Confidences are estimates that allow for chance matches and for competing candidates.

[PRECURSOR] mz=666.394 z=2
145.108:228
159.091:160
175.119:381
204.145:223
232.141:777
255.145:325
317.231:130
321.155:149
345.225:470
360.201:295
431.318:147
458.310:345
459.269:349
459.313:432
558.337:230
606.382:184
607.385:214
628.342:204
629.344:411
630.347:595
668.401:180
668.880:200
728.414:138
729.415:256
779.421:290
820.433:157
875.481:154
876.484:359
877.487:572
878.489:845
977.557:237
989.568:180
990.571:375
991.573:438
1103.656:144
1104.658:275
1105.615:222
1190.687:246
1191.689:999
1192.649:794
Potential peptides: {"[+144.1021]-SILFVPTSAPR": "99%"}
PTMs: an iTRAQ 4-plex tag on the N-terminus
Calculated monoisotopic mass: 1330.7731 Da
Backbone bonds with an ion: 5 of 10
Organism: Mus musculus
Residues whose order the peaks leave open: F4-V5, P6-P10
Annotation: 232.141 b1+ | 345.225 b2+ | 175.119 y1+ | 458.310 b3+ | 255.145 y2-NH3+ | 145.108 cleaved tag | 204.145 a1+ | 628.342 y6+ | 317.231 a2+

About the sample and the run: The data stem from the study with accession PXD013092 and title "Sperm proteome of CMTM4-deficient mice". The sample is from Mus musculus. Protein cleavage by trypsin. Spectra were acquired on Q Exactive.